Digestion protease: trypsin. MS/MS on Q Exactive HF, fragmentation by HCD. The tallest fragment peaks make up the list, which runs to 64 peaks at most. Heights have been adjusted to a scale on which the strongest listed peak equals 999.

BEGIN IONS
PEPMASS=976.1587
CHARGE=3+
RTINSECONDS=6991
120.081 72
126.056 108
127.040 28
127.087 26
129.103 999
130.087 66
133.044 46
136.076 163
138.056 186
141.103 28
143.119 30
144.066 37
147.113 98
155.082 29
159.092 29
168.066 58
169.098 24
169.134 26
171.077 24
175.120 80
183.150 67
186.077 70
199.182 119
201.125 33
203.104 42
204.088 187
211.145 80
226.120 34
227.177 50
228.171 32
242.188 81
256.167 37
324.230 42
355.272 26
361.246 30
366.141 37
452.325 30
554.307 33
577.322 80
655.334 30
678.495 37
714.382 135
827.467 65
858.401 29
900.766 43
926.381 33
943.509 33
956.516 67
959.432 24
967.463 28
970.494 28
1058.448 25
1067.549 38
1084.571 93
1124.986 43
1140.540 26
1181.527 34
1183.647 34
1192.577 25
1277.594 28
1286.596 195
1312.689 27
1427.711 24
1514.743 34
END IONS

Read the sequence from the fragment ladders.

The precursor appears at m/z 976.1587 with charge 3+; its neutral mass is 2925.454 Da.

We read the y series from the C-terminus, starting from water plus a proton (19.018):
y1 147.113: +128.095 = K
y3 361.246: +214.133 = a gap consistent with L/I + T
y5 577.322: +216.076 = a gap consistent with D + T, or E + S
y6 714.382: +137.060 = H
y7 827.467: +113.085 = L/I
y8 956.516: +129.049 = E
y9 1084.571: +128.055 = Q
y10 1183.647: +99.076 = V
y11 1312.689: +129.042 = E
y12 1427.711: +115.022 = D
y13 1514.743: +87.032 = S
Step from the last y ion to MH+: 1411.72 = a gap, not read here

b-ion series, N-terminus onward, starting at 1.007 (a proton):
b2 227.177: +226.170 = maybe L/I + L/I
b3 355.272: +128.095 = K
b4 452.325: +97.053 = P
b6 678.495: +226.170 = maybe L/I + L/I

Across the two ladders, b 678.495 to the complement of y 1514.743: 734.23 = a gap, not read here

Combined: <226.170>KP<226.170><734.23>SDEVQELH<216.076><214.133>K. These steps give only the mass of each gap. I and L are not distinguished.

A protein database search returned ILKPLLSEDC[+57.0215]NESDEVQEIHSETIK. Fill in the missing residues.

226.170 = IL (calculated 226.168)
226.170 = LL (calculated 226.168)
734.23 = SEDC[+57.0215]NE (calculated 734.218)
216.076 = SE (calculated 216.075)
214.133 = TI (calculated 214.132)
Total: 2925.428 Da calculated, 2925.454 Da from the precursor.

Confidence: very strong, 99%
Ion assignments: 147.11: y1; 361.25: y3; 577.32: y5; 714.38: y6; 827.47: y7; 956.52: y8; 1084.57: y9; 1183.65: y10; 1312.69: y11; 1427.71: y12; 1514.74: y13; 959.43: y16^2; 1124.99: y19^2; 1181.53: y20^2; 1286.60: y22^2; 900.77: y23^3; 227.18: b2; 355.27: b3; 452.33: b4; 678.50: b6; 129.10: y1-H2O; 130.09: y1-NH3; 242.19: y2-H2O; 1067.55: y9-NH3; 1277.59: y22-H2O^2; 169.13: b3-H2O^2; 199.18: a2; 324.23: PLL internal; 655.33: PLLSED internal; 133.04: imm C(cam)